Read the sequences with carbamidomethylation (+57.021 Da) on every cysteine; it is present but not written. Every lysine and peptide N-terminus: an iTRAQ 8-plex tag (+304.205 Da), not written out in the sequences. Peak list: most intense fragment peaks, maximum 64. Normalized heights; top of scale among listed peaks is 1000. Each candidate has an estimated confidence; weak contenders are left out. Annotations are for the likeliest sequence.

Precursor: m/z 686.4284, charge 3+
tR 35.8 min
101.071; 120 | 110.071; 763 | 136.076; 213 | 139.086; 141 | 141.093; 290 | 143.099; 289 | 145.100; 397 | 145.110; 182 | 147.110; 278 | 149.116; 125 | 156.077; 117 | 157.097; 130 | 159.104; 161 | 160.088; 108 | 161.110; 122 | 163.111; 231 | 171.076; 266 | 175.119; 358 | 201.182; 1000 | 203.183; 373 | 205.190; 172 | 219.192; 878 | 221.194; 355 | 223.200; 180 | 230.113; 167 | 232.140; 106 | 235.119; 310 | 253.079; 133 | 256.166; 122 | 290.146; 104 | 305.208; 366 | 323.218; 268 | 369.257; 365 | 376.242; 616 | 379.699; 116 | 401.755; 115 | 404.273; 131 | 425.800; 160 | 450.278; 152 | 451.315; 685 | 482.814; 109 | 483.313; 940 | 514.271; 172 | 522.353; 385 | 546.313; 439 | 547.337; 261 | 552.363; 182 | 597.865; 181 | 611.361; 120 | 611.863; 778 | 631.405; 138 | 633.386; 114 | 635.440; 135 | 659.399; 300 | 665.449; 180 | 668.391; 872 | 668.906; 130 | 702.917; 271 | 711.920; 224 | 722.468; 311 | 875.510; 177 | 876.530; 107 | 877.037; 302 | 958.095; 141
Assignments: Q immonium at 101.071, b1++ at 369.257, b2++ at 425.800, y1+ at 451.315, b3++ at 483.313, y2+ at 522.353, b4++ at 547.337, b5++ at 611.863, y3+ at 635.440, b6-H2O++ at 659.399, b7-H2O++ at 702.917, b7++ at 711.920, y4+ at 722.468
Proposed peptide: KIDQEISLAK
Confidence in the match: 0.99
Chemical formula: C71[13C]21H161N22[15N]3O26; Calculated mass: 2056.2660 Da; Precursor mass error: -1.3 ppm; Matched intensity: 27%; Bond coverage: 9 of 9; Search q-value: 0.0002; Protein: Charged multivesicular body protein 4b (C7M84_000947, A0A3R7PXM5); Position in protein: 42-51; Taxon: Penaeus vannamei; Measured neutral mass: 2056.263 Da; Stretches of unproven order: none

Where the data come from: This sample is of Penaeus vannamei origin. Peptides were produced with trypsin as the protease. Instrument used: Q Exactive HF.